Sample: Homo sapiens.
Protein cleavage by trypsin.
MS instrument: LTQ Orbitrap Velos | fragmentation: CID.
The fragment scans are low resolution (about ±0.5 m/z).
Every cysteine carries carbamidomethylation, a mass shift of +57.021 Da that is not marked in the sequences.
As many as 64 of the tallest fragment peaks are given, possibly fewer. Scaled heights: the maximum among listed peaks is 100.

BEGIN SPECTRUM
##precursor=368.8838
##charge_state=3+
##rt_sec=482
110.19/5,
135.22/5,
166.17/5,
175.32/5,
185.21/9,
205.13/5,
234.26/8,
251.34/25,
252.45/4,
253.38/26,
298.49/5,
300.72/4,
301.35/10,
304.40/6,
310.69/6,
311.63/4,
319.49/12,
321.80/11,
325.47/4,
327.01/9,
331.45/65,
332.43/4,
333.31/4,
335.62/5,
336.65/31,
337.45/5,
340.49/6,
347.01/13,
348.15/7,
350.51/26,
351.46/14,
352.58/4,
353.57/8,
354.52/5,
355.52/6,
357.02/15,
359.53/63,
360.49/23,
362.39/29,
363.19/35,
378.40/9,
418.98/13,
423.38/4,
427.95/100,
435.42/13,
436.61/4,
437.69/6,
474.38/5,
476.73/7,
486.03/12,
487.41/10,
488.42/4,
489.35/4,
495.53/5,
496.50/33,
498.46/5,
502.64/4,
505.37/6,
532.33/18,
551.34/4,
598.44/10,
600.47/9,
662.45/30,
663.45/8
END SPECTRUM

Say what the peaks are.
505.37 is y5; 253.38 is y5^2; 321.80 is y6^2; 378.40 is y7^2; 427.95 is y8^2; 496.50 is y9^2; 331.45 is y9^3; 251.34 is b2; 600.47 is b5; 300.72 is b5^2; 476.73 is b9^2; 363.19 is precursor-18^3; 110.19 is imm H

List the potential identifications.
IHVLHHGTGK(+6.02) - confident